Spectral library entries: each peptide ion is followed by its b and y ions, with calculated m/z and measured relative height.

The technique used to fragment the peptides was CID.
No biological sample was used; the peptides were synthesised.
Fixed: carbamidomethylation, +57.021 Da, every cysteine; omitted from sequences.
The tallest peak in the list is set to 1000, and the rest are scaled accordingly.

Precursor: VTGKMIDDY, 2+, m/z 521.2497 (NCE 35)
    Mz:182.081; I:579; ann:y1
    Mz:201.123; I:27; ann:b2
    Mz:258.145; I:13; ann:b3
    Mz:259.144; I:7; ann:b5 2+
    Mz:297.108; I:213; ann:y2
    Mz:373.199; I:171; ann:b7 2+
    Mz:386.240; I:16; ann:b4
    Mz:412.135; I:40; ann:y3
    Mz:421.192; I:149; ann:y7 2+
    Mz:430.713; I:685; ann:b8 2+
    Mz:471.715; I:51; ann:y8 2+
    Mz:525.219; I:3; ann:y4
    Mz:630.364; I:16; ann:b6
    Mz:656.260; I:15; ann:y5
    Mz:745.391; I:776; ann:b7
    Mz:784.355; I:12; ann:y6
    Mz:841.376; I:48; ann:y7
    Mz:860.418; I:1000; ann:b8
    Mz:942.424; I:6; ann:y8

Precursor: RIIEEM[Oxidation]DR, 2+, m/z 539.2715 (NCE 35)
    Mz:175.119; I:591; ann:y1
    Mz:270.192; I:21; ann:b2
    Mz:290.146; I:37; ann:y2
    Mz:383.277; I:142; ann:b3
    Mz:437.181; I:221; ann:y3
    Mz:452.216; I:5; ann:b7 2+
    Mz:512.319; I:517; ann:b4
    Mz:566.224; I:285; ann:y4
    Mz:641.362; I:373; ann:b5
    Mz:695.266; I:34; ann:y5
    Mz:788.397; I:62; ann:b6
    Mz:808.351; I:82; ann:y6
    Mz:903.424; I:1000; ann:b7
    Mz:921.435; I:263; ann:y7

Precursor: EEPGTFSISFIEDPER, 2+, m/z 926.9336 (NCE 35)
    Mz:259.092; I:1; ann:b2
    Mz:304.162; I:3; ann:y2
    Mz:356.145; I:2; ann:b3
    Mz:401.214; I:433; ann:y3
    Mz:413.167; I:4; ann:b4
    Mz:514.214; I:41; ann:b5
    Mz:516.241; I:244; ann:y4
    Mz:553.280; I:2; ann:y9 2+
    Mz:596.796; I:2; ann:y10 2+
    Mz:645.284; I:338; ann:y5
    Mz:661.283; I:100; ann:b6
    Mz:670.330; I:3; ann:y11 2+
    Mz:720.854; I:8; ann:y12 2+
    Mz:748.315; I:38; ann:b7
    Mz:749.365; I:26; ann:y13 2+
    Mz:758.368; I:346; ann:y6
    Mz:861.399; I:178; ann:b8
    Mz:862.412; I:85; ann:y15 2+
    Mz:905.436; I:268; ann:y7
    Mz:948.431; I:49; ann:b9
    Mz:992.468; I:1000; ann:y8
    Mz:1095.499; I:59; ann:b10
    Mz:1105.552; I:215; ann:y9
    Mz:1192.584; I:601; ann:y10
    Mz:1208.583; I:100; ann:b11
    Mz:1337.626; I:109; ann:b12
    Mz:1339.653; I:264; ann:y11
    Mz:1440.701; I:30; ann:y12
    Mz:1452.653; I:131; ann:b13
    Mz:1497.722; I:28; ann:y13
    Mz:1549.706; I:1; ann:b14
    Mz:1594.775; I:92; ann:y14
    Mz:1678.748; I:17; ann:b15
    Mz:1723.817; I:1; ann:y15

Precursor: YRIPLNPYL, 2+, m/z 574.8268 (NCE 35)
    Mz:295.165; I:34; ann:y2
    Mz:320.172; I:49; ann:b2
    Mz:322.200; I:1; ann:b5 2+
    Mz:379.221; I:18; ann:b6 2+
    Mz:392.218; I:606; ann:y3
    Mz:427.748; I:391; ann:b7 2+
    Mz:433.256; I:215; ann:b3
    Mz:506.261; I:94; ann:y4
    Mz:509.279; I:1000; ann:b8 2+
    Mz:530.309; I:34; ann:b4
    Mz:619.345; I:2; ann:y5
    Mz:643.393; I:102; ann:b5
    Mz:716.398; I:202; ann:y6
    Mz:757.436; I:830; ann:b6
    Mz:829.482; I:59; ann:y7
    Mz:854.488; I:10; ann:b7
    Mz:1017.552; I:55; ann:b8

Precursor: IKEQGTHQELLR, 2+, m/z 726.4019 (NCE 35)
    Mz:242.186; I:98; ann:b2
    Mz:288.203; I:87; ann:y2
    Mz:329.182; I:1; ann:b6 2+
    Mz:371.229; I:194; ann:b3
    Mz:398.227; I:91; ann:y6 2+
    Mz:401.287; I:242; ann:y3
    Mz:448.751; I:13; ann:y7 2+
    Mz:461.741; I:4; ann:b8 2+
    Mz:477.262; I:47; ann:y8 2+
    Mz:499.287; I:46; ann:b4
    Mz:526.262; I:33; ann:b9 2+
    Mz:530.330; I:270; ann:y4
    Mz:541.291; I:53; ann:y9 2+
    Mz:556.309; I:31; ann:b5
    Mz:582.804; I:34; ann:b10 2+
    Mz:605.812; I:712; ann:y10 2+
    Mz:639.346; I:89; ann:b11 2+
    Mz:657.357; I:64; ann:b6
    Mz:658.388; I:540; ann:y5
    Mz:669.860; I:1000; ann:y11 2+
    Mz:794.416; I:197; ann:b7
    Mz:795.447; I:700; ann:y6
    Mz:896.495; I:282; ann:y7
    Mz:922.474; I:133; ann:b8
    Mz:953.516; I:997; ann:y8
    Mz:1051.517; I:163; ann:b9
    Mz:1081.575; I:604; ann:y9
    Mz:1164.601; I:102; ann:b10
    Mz:1210.617; I:658; ann:y10
    Mz:1277.685; I:224; ann:b11
    Mz:1338.712; I:8; ann:y11